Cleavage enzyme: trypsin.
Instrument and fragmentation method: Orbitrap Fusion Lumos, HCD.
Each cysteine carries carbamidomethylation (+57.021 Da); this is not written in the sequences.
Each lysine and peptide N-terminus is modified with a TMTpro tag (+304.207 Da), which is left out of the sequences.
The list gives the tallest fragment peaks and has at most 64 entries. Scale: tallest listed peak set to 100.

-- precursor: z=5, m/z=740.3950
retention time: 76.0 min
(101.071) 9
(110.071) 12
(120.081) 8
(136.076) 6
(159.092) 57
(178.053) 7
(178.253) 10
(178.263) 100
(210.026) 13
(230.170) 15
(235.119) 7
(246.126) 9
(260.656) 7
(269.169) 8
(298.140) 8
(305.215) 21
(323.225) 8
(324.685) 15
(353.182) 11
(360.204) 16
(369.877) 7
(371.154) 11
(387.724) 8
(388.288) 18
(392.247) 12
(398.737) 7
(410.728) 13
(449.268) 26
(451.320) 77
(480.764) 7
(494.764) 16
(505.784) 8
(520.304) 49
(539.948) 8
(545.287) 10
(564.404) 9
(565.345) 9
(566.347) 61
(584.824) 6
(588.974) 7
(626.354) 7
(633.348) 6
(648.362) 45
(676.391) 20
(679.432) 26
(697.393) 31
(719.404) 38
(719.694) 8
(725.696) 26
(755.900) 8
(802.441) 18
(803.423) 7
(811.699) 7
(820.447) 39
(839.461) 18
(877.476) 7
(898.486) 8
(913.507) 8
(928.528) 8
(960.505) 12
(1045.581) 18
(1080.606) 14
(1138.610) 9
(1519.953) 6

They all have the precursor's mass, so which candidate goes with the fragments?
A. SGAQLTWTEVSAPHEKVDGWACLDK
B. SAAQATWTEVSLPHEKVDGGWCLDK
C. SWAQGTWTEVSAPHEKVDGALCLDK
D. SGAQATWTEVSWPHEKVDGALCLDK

D

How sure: very strong, 99%
Fragment matches: {"101.071": "imm Q", "110.071": "imm H", "159.092": "imm W", "235.119": "PH internal", "305.215": "intact tag", "392.247": "b1", "449.268": "b2", "451.320": "y1", "520.304": "b3", "566.347": "y2", "648.362": "b4", "679.432": "y3", "697.393": "y13(3+)", "719.404": "b5", "802.441": "b6-H2O", "803.423": "b6-NH3", "820.447": "b6", "839.461": "y4", "928.528": "y11(2+)", "1045.581": "y13(2+)", "1080.606": "y7", "1138.610": "y14(2+)"}